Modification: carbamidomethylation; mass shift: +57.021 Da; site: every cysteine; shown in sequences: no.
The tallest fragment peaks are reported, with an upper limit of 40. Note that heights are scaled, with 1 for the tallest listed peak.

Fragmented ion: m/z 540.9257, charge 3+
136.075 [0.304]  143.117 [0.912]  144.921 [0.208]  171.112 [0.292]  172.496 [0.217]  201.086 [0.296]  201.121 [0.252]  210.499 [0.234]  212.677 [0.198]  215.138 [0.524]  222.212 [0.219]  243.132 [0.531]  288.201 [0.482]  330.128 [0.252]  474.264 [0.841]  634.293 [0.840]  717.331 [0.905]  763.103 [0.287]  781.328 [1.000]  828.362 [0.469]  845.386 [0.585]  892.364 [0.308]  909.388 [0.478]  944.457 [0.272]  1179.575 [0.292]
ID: AVLEAEVQM(ox)CGELR
Match confidence: high
Molecular formula: C66H113N19O24S2
Precursor mass error: -5.8 ppm
Share of listed intensity explained: 76%
Bonds covered: 6 of 13
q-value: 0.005
From protein: Beta-galactosidase (lacZ, P00722)
Residues whose order the peaks leave open: A1-V2, L3-V7, G11-E12, L13-R14
What each peak is: a2 at 143.117 | b2 at 171.112 | internal EA at 201.086 | internal LE-CO at 215.138 | internal LE at 243.132 | y2 at 288.201 | internal EAE at 330.128 | y4 at 474.264 | y5 at 634.293 | y6-CH4SO at 717.331 | y6 at 781.328 | y7-CH4SO at 845.386 | y7-NH3 at 892.364 | y7 at 909.388 | y8-CH4SO at 944.457

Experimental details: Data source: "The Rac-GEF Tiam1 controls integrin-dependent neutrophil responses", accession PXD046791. Sample: Mus musculus. The sample: material: neutrophils; treatment: fMLP; bait GST-Rac1-G15A; extract: GST-Rac1-G15A pull-down, high-pH reversed-phase fractions. enzyme=trypsin. The instrument in this experiment was Orbitrap Fusion Lumos; ions were fragmented by HCD.